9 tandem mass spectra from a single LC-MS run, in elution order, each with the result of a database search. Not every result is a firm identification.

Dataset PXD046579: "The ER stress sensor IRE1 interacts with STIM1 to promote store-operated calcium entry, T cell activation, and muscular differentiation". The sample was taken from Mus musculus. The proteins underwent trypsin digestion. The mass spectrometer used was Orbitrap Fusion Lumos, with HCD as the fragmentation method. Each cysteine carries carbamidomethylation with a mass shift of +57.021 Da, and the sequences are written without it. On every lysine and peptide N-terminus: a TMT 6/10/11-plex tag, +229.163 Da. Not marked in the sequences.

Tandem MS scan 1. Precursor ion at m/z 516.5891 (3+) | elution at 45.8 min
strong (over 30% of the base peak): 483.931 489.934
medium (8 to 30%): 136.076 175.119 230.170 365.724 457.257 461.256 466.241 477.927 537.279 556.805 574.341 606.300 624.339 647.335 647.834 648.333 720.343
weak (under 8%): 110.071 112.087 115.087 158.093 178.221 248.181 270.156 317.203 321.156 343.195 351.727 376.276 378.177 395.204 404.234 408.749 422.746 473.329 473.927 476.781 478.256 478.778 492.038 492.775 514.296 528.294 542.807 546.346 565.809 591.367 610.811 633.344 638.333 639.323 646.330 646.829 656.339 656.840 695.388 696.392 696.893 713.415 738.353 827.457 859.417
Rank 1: SSGLRNS[Phospho]AAGYR
Confidence in the match: 99%
Identified fragments: 175.119 y1+, 395.204 y3+, 466.241 y4+, 537.279 y5+, 317.203 b1+, 404.234 b2+, 461.256 b3+, 574.341 b4+, 365.724 b5++, 422.746 b6++, 158.093 y1-NH3+, 321.156 y2-NH3+, 378.177 y3-NH3+, 606.300 y6-H3PO4+, 720.343 y7-H3PO4+, 713.415 b5-NH3+, 827.457 b6-NH3+, 457.257 b7-H3PO4++, 492.775 b8-H3PO4++, 528.294 b9-H3PO4++, 556.805 b10-H3PO4++, 638.333 b11-H3PO4++, 546.346 a4+, 483.931 precursor-H3PO4+++, 112.087 Imm-R-NH3, 136.076 Imm-Y, 230.170 whole tag

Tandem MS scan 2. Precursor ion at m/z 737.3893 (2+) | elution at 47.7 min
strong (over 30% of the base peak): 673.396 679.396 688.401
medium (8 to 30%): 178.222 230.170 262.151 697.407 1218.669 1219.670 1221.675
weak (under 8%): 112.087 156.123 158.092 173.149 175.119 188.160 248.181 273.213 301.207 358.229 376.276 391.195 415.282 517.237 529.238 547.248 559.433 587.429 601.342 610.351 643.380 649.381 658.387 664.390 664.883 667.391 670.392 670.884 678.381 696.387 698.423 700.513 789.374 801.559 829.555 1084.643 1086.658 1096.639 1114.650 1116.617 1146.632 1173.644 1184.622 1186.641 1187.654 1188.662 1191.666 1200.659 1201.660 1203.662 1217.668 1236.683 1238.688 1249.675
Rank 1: KLES[Phospho]SESR
Confidence in the match: 55%
Could also be: KLESS[Phospho]ESR, 45%
Localization is not certain.
Identified fragments, assuming the first: 175.119 y1+, 262.151 y2+, 391.195 y3+, 587.429 b1+, 700.513 b2+, 829.555 b3+, 158.092 y1-NH3+, 547.248 y5-H3PO4+, 789.374 y7-H3PO4+, 1114.650 b6-H3PO4+, 601.342 b7-H3PO4++, 559.433 a1+, 801.559 a3+, 688.401 precursor-H3PO4++, 112.087 Imm-R-NH3, 230.170 whole tag

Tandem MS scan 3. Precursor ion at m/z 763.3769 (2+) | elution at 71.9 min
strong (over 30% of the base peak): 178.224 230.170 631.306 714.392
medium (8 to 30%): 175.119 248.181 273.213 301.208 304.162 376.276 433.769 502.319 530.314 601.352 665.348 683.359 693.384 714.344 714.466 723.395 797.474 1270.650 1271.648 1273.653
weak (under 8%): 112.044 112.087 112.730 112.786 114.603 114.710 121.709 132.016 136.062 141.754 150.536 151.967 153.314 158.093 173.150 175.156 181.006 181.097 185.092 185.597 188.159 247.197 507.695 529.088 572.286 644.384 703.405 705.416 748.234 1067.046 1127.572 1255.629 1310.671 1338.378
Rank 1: ATGAALT[Phospho]PTEER
Confidence in the match: 99%
Identified fragments: 175.119 y1+, 304.162 y2+, 631.306 y5+, 301.208 b1+, 530.314 b4+, 601.352 b5+, 158.093 y1-NH3+, 714.344 y6-H3PO4+, 1127.572 y11-H3PO4+, 797.474 b7-H3PO4+, 273.213 a1+, 502.319 a4+, 714.392 precursor-H3PO4++, 112.087 Imm-R-NH3, 230.170 whole tag

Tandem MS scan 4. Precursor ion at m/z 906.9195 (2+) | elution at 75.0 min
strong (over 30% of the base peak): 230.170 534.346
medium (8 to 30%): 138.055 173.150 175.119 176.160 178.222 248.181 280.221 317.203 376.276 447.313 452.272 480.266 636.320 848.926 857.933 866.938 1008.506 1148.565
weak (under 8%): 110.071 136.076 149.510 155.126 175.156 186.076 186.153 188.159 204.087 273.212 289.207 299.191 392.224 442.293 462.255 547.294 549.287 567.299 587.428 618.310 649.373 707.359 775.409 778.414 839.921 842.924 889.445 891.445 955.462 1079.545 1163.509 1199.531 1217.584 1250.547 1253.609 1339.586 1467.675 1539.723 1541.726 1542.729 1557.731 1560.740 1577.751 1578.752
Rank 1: SYSS[Phospho]ATEEDSAK
Confidence in the match: 98%
Identified fragments: 376.276 y1+, 447.313 y2+, 534.346 y3+, 649.373 y4+, 778.414 y5+, 1008.506 y7+, 1079.545 y8+, 317.203 b1+, 480.266 b2+, 567.299 b3+, 889.445 y6-H2O+, 1148.565 y9-H3PO4+, 462.255 b2-H2O+, 549.287 b3-H2O+, 636.320 b4-H3PO4+, 707.359 b5-H3PO4+, 1339.586 b11-H3PO4+, 289.207 a1+, 452.272 a2+, 857.933 precursor-H3PO4++, 136.076 Imm-Y, 230.170 whole tag

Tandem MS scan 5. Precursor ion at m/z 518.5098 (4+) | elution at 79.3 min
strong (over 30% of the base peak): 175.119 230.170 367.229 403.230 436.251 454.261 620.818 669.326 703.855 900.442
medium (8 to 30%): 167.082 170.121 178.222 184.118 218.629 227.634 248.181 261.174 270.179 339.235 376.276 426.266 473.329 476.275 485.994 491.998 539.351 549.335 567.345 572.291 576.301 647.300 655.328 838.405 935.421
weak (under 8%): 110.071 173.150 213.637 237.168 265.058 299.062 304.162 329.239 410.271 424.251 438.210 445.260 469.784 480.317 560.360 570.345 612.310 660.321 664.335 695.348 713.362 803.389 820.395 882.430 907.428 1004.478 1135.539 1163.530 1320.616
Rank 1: HSLPS[Phospho]PSRPGVEDVER
Confidence in the match: 99%
Identified fragments: 175.119 y1+, 304.162 y2+, 403.230 y3+, 647.300 y5+, 803.389 y7+, 900.442 y8+, 572.291 y10++, 620.818 y11++, 367.229 b1+, 184.118 b1++, 454.261 b2+, 227.634 b2++, 567.345 b3+, 882.430 y8-H2O+, 612.310 y11-NH3++, 655.328 y12-H3PO4++, 436.251 b2-H2O+, 218.629 b2-H2O++, 549.335 b3-H2O+, 703.855 b11-H2O++, 339.235 a1+, 426.266 a2+, 539.351 a3+, 265.058 internal-PS[Phospho], 110.071 Imm-H, 230.170 whole tag

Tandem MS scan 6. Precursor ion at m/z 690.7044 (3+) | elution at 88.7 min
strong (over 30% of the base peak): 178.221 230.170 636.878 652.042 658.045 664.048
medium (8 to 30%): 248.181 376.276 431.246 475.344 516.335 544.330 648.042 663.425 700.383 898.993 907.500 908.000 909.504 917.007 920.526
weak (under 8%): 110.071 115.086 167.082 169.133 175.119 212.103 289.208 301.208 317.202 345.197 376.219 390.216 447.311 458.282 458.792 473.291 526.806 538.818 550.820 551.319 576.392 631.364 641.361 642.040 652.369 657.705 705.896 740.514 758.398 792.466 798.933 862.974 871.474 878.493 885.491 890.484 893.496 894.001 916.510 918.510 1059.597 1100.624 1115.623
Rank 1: SNLSS[Phospho]PVRQESTVK
Confidence in the match: 98%
Identified fragments: 376.276 y1+, 475.344 y2+, 576.392 y3+, 663.425 y4+, 792.466 y5+, 920.526 y6+, 538.818 y7++, 636.878 y9++, 317.202 b1+, 431.246 b2+, 544.330 b3+, 631.364 b4+, 1059.597 y7-NH3+, 700.383 b5-H3PO4+, 526.806 b8-H3PO4++, 798.933 b13-H3PO4++, 289.208 a1+, 516.335 a3+, 658.045 precursor-H3PO4+++, 230.170 whole tag

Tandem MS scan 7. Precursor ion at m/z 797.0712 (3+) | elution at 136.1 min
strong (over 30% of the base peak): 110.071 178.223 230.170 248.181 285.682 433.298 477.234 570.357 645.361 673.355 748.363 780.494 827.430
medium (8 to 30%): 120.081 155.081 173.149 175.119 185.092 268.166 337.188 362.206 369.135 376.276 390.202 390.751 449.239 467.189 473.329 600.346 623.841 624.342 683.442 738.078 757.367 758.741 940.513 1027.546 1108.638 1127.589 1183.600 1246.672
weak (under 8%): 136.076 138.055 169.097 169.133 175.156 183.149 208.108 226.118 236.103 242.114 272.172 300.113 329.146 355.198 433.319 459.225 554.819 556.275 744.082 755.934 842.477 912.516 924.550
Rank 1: CSPVPGLSSS[Phospho]PSGSPLHGK
Confidence in the match: 70%
Could also be: CSPVPGLSS[Phospho]SPSGSPLHGK, 25%
Localization is not certain.
Identified fragments, assuming the first: 376.276 y1+, 433.298 y2+, 570.357 y3+, 285.682 y3++, 683.442 y4+, 780.494 y5+, 390.751 y5++, 924.550 y7+, 1108.638 y9+, 554.819 y9++, 390.202 b1+, 477.234 b2+, 673.355 b4+, 827.430 b6+, 940.513 b7+, 1027.546 b8+, 459.225 b2-H2O+, 556.275 b3-H2O+, 1183.600 b10-H3PO4+, 362.206 a1+, 449.239 a2+, 645.361 a4+, 912.516 a7+, 155.081 internal-PG, 185.092 internal-SP, 242.114 internal-PSG, 268.166 internal-PGL, 329.146 internal-PSGS, 355.198 internal-PGLS, 110.071 Imm-H, 230.170 whole tag

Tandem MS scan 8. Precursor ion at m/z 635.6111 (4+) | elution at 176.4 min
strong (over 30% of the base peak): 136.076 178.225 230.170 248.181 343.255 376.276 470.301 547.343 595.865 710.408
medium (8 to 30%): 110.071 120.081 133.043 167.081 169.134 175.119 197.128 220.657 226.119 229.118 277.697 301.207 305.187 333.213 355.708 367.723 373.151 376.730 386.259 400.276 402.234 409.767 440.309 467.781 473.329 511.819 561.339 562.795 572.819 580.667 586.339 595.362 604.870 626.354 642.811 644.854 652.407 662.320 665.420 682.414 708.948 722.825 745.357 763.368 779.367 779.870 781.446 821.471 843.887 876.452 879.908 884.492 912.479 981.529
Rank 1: LPPQSCLLLPAT[Phospho]PVRGGPK
Confidence in the match: 99%
Identified fragments: 376.276 y1+, 473.329 y2+, 470.301 y7++, 644.854 y10++, 343.255 b1+, 440.309 b2+, 665.420 b4+, 912.479 b6+, 511.819 y8-H3PO4++, 547.343 y9-H3PO4++, 595.865 y10-H3PO4++, 652.407 y11-H3PO4++, 708.948 y12-H3PO4++, 884.492 a6+, 133.043 Imm-C(cam), 230.170 whole tag

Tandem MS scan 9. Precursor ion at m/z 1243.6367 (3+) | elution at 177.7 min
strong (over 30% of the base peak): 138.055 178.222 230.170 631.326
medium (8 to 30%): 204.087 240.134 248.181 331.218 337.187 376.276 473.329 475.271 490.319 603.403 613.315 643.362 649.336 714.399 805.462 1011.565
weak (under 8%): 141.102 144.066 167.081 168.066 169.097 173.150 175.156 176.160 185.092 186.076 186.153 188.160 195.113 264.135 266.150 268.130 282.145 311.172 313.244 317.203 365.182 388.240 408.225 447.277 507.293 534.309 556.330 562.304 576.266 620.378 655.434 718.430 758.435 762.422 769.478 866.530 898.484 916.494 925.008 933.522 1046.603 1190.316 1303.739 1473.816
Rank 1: TGSSSPPGGLSKPGSQLDS[Phospho]M[Oxidation]LGSLQSDLNK
Confidence in the match: 30%
Could also be: TGSSSPPGGLS[Phospho]KPGSQLDSM[Oxidation]LGSLQSDLNK, 20%; TGSSSPPGGLSKPGS[Phospho]QLDSM[Oxidation]LGSLQSDLNK, 20%; TGSSS[Phospho]PPGGLSKPGSQLDSM[Oxidation]LGSLQSDLNK, 10%
Localization is not certain.
Identified fragments, assuming the first: 376.276 y1+, 490.319 y2+, 603.403 y3+, 718.430 y4+, 805.462 y5+, 933.522 y6+, 1046.603 y7+, 1303.739 y10+, 331.218 b1+, 388.240 b2+, 475.271 b3+, 562.304 b4+, 649.336 b5+, 916.494 y6-NH3+, 631.326 b5-H2O+, 447.277 a3+, 534.309 a4+, 264.135 internal-SPP-H2O, 282.145 internal-SPP, 655.434 internal-LSKP, 769.478 internal-PGGLSK, 230.170 whole tag